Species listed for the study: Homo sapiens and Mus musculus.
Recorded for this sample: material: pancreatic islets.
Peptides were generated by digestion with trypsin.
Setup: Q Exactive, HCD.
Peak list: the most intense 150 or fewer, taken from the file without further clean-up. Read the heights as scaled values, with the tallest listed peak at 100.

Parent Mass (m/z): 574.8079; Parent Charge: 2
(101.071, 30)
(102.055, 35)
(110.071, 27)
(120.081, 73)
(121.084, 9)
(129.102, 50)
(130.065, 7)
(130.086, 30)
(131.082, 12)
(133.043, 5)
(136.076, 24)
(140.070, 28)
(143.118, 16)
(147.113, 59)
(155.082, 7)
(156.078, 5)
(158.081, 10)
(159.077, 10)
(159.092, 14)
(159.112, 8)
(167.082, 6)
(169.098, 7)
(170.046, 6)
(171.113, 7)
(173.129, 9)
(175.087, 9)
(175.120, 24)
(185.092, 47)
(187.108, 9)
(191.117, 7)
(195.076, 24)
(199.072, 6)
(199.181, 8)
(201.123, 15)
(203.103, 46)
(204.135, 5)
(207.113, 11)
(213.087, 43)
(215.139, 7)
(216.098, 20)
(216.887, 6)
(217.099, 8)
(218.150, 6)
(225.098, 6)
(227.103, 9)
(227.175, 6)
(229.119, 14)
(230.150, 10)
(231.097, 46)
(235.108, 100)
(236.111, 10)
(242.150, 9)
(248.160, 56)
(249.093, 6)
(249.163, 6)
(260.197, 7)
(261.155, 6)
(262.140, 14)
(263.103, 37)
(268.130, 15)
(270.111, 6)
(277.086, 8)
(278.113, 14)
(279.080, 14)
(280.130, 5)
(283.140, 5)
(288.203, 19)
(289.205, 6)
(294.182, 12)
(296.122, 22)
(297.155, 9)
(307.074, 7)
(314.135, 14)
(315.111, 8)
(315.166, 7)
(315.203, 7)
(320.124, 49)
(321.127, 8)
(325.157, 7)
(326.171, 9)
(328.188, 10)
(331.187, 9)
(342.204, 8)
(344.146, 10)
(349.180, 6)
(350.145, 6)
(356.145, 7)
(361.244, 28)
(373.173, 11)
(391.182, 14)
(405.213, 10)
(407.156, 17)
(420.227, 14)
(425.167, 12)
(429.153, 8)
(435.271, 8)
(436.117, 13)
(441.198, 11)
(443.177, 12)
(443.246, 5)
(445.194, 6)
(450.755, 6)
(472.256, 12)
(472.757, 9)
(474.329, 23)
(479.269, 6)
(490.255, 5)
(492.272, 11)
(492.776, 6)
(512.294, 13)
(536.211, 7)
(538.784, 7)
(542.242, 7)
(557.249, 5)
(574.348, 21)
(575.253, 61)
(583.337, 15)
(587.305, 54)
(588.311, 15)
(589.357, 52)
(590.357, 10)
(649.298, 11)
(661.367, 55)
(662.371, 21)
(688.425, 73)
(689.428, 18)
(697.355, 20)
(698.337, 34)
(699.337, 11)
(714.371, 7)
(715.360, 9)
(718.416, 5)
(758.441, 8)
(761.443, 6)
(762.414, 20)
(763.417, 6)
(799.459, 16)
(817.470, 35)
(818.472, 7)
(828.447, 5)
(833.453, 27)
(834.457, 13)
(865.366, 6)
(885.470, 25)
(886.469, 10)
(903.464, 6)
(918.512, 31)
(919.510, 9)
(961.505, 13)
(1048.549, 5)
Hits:
- ETTEVDLLTK [very high]
Formula: C49H85N11O20
Theoretical neutral mass: 1147.5972 Da
Matched intensity: 31%
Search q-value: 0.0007
Protein: ATP-binding cassette sub-family F member 2 (ABCF2, Q9UG63)
Location: 49-58
Neutral mass: 1147.601 Da
Order not fixed by the main ion series: E1-T2
Interpreted peaks:
mz,ion
102.055,a(1)
129.102,y(1)-H2O
130.086,y(1)-NH3
147.113,y(1)
203.103,a(2)
213.087,b(2)-H2O
230.150,y(2)-H2O
231.097,b(2)
248.160,y(2)
249.163,y(2) iso1
314.135,b(3)-H2O
328.188,int(VDL)
342.204,int(DLL)
344.146,int(EVD)
361.244,y(3)
443.177,b(4)-H2O
445.194,int(TEVD)
450.755,y(8)-H2O^2
474.329,y(4)
542.242,b(5)-H2O
589.357,y(5)
590.357,y(5) iso1
688.425,y(6)
689.428,y(6) iso1
799.459,y(7)-H2O
817.470,y(7)
818.472,y(7) iso1
918.512,y(8)
919.510,y(8) iso1
Looks chimeric with: DFGIQPVEDK, charge 2, m/z 574.28; its peaks: y(2) 262.140, b(2) 263.103, b(3) 320.124, y(3) 391.182, y(4) 490.255, y(5) 587.305, y(6) 715.360, y(7) 828.447, y(8) 885.470